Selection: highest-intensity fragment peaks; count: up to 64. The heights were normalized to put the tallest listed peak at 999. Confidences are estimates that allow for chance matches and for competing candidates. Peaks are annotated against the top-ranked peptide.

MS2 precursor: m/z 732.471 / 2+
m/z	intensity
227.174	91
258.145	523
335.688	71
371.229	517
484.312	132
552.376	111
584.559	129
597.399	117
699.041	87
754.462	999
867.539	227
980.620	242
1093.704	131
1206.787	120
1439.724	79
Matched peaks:
754.462  y7
867.539  y8
980.620  y9
1093.704  y10
1206.787  y11
258.145  b2
371.229  b3
484.312  b4
597.399  b5
227.174  internal LL
Best candidate: GK[Lactyl]LLLIPQGAILR, about even

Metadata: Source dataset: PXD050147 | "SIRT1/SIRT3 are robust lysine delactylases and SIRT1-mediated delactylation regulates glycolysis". The sample is from Homo sapiens. Conditions of this sample: strain: HepG2; material: cells; health: hepatoblastoma; genotype: SIRT1 knockout; extract: lysine lactylation peptide enrichment (pan anti-Kla). Digestion was done with trypsin. Spectra from Q Exactive HF, fragmentation method HCD.